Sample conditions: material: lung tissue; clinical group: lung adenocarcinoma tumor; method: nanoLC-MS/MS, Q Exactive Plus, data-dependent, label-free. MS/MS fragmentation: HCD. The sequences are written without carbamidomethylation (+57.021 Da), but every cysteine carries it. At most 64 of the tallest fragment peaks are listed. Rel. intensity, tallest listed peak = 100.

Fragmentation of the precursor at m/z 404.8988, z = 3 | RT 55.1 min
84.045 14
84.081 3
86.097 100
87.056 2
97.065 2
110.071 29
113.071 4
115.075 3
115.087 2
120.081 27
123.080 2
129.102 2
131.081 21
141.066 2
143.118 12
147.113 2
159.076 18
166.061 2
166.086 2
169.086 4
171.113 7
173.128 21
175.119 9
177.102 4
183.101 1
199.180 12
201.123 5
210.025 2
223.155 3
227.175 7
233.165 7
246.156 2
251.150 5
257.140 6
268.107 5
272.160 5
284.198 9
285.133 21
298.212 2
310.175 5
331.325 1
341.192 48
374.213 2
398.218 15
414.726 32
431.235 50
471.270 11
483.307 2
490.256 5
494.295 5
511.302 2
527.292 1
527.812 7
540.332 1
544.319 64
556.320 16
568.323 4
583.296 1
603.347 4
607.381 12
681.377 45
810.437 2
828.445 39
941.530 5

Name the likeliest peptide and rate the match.
1. TGLIFHLGQAR, probability 0.99

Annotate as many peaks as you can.
86.097 is immonium L/I; 544.319 is y5; 431.235 is y4; 341.192 is y6 2+; 681.377 is y6; 828.445 is y7; 414.726 is y7 2+; 110.071 is immonium H; 120.081 is immonium F; 131.081 is a2; 285.133 is internal-FH; 159.076 is b2; 556.320 is y10 2+; 398.218 is internal-IFH; 84.045 is immonium Q-NH3; 199.180 is internal-LI-CO; 143.118 is internal-GL-CO; 471.270 is y8 2+; 175.119 is y1; 284.198 is internal-GLI; 171.113 is internal-GL; 227.175 is internal-LI; 527.812 is y9 2+; 257.140 is internal-FH-CO; 251.150 is internal-HL; 272.160 is b3; 941.530 is y8; 223.155 is internal-HL-CO; 374.213 is y3; 511.302 is internal-LIFH; 246.156 is y2; 141.066 is b2-H2O; 527.292 is y5-NH3

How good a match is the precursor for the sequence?
Theoretical m/z 404.8998; mass error -2.4 ppm.

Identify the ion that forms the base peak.
The ion at m/z 86.097 is immonium L/I, corresponding to the immonium ion of leucine or isoleucine.